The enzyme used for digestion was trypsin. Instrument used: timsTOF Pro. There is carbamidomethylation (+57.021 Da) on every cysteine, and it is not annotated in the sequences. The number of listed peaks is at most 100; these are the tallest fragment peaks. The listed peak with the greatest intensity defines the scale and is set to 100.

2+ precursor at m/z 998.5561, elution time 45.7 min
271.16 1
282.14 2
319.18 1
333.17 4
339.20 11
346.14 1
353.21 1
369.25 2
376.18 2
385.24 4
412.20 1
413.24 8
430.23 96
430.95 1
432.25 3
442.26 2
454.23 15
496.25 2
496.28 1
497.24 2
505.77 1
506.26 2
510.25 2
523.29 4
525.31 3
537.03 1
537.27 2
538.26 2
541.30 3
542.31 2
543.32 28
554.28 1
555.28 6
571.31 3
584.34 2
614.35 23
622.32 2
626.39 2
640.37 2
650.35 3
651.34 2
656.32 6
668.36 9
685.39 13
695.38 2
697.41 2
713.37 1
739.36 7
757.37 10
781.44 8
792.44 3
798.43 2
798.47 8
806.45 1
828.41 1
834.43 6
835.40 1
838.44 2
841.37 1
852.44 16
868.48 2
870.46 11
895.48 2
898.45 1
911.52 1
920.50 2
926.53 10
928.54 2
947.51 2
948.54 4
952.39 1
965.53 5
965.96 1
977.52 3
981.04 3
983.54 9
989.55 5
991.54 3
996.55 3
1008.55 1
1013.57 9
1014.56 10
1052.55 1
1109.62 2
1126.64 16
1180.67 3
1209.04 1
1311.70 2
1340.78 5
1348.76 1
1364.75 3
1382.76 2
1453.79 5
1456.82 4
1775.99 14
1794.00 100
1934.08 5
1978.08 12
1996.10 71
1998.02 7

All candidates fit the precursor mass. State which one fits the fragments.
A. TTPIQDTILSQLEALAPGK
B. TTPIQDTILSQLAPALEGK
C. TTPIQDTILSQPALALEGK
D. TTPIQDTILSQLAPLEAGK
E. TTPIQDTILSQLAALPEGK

The answer is E. b and y ions matched to peaks: 15 for A, 18 for B, 14 for C, 17 for D and 21 for E.

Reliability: 99%
Fragment assignments: 1794.00 (y17); 430.23 (y4); 1996.10 (parent); 543.32 (y5); 614.35 (y6); 1126.64 (y11); 852.44 (b8-H2O); 454.23 (internal PIQD); 1775.99 (y17-H2O); 685.39 (y7); 870.46 (b8); 926.53 (y9); 757.37 (b7); 1014.56 (y10 M+1); 668.36 (y7-NH3); 983.54 (b9); 1013.57 (y10); 413.24 (b4); 798.47 (y8); 781.44 (y8-NH3); 739.36 (b7-H2O); 555.28 (internal PIQDT); 656.32 (b6); 1453.79 (b14); 965.53 (b9-H2O); 989.55 (parent-H2O^2); 1340.78 (y13); 523.29 (b5-H2O); 333.17 (y3); 541.30 (b5); 1364.75 (b13-H2O); 525.31 (y5-H2O); 792.44 (y15^2); 996.55 (y10-NH3); 1311.70 (b12); 442.26 (internal ILSQ); 1109.62 (y11-NH3); 1382.76 (b13); 369.25 (internal LAAL); 1052.55 (b10-H2O)